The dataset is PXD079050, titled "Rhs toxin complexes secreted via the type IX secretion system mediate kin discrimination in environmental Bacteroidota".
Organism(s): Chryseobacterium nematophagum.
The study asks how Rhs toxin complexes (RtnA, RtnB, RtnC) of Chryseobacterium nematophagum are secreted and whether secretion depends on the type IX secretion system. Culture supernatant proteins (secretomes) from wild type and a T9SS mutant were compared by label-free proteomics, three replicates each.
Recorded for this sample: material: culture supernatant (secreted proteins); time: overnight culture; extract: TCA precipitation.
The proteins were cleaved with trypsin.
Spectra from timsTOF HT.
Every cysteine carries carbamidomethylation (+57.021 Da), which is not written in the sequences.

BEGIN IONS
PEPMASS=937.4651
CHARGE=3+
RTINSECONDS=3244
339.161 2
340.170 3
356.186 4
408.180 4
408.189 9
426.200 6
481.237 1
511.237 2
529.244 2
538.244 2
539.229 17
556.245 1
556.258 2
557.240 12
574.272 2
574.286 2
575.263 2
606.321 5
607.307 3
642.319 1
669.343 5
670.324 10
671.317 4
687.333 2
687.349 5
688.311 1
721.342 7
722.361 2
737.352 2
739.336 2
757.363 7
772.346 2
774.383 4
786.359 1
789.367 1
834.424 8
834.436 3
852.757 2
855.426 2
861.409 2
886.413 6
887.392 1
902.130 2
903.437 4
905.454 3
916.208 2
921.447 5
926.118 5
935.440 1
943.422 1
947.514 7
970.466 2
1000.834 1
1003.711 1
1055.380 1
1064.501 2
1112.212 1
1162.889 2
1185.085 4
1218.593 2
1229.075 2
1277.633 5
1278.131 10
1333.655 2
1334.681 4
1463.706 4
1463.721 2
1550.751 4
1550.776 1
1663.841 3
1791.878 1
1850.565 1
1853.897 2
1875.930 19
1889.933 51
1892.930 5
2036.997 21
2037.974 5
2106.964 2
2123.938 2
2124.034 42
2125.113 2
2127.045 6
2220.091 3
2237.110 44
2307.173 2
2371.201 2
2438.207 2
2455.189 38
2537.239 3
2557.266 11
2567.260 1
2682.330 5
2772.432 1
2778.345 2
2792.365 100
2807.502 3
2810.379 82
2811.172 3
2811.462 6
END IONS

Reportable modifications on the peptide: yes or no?
No, there is none to report.

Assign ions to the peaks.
{"606.321": "y5", "721.342": "y6", "834.436": "y7", "947.514": "y8", "1334.681": "y11", "1463.721": "y12", "1550.751": "y13", "1663.841": "y14", "1889.933": "y16", "2036.997": "y17", "2124.034": "y18", "2237.110": "y19", "2455.189": "y21", "1277.633": "y22(2+)", "2682.330": "y23", "574.272": "b5", "687.349": "b6", "774.383": "b7", "921.447": "b8", "2220.091": "y19-NH3", "2537.239": "y22-NH3", "339.161": "b3-NH3", "426.200": "b4-NH3", "556.258": "b5-H2O", "557.240": "b5-NH3", "669.343": "b6-H2O", "670.324": "b6-NH3", "757.363": "b7-NH3", "903.437": "b8-H2O", "2810.379": "parent", "1278.131": "y22(2+) isotope"}

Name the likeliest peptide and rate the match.
QQVSMLSFPELSENCIIIDSESKR
Chance of being right: 99%

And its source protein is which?
Pyridoxal phosphate-dependent aminotransferase (D1631_15985, A0A3M7TJX6), residues 215 to 238 (not unique: other genes encoding it, 1).

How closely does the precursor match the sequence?
Expected m/z 937.4615; deviation +3.9 ppm.

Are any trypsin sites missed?
n = 1; after K23.

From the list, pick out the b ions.
b5, b6, b7 and b8.